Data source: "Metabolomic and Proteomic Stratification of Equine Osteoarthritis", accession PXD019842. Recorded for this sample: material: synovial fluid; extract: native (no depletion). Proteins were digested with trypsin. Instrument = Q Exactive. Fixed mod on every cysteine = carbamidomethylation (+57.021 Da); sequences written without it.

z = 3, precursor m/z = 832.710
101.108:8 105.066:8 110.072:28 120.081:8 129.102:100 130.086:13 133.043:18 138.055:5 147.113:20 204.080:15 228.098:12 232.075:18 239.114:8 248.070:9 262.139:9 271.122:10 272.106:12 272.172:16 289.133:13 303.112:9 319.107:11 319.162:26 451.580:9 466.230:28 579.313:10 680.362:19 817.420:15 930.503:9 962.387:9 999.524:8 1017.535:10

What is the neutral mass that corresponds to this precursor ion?
2495.108 Da; that is (m/z − 1.00728) times 3.

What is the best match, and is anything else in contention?
KCAADESAENCDKSLHTLFGDK (almost certain, 99%)

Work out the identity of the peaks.
- y1-H2O, 129.102
- imm. H, 110.072
- y4, 466.230
- y3, 319.162
- y1, 147.113
- y6, 680.362
- internal-CA, 232.075
- imm. C(cam), 133.043
- internal-CA-CO, 204.080
- y7, 817.420
- y1-NH3, 130.086
- b2, 289.133
- b2-NH3, 272.106
- y5, 579.313
- b2-H2O, 271.122
- y9, 1017.535
- y2, 262.139
- y8, 930.503
- b9, 962.387
- internal-CAA, 303.112
- imm. F, 120.081
- a1, 101.108
- y9-H2O, 999.524
- internal-HT, 239.114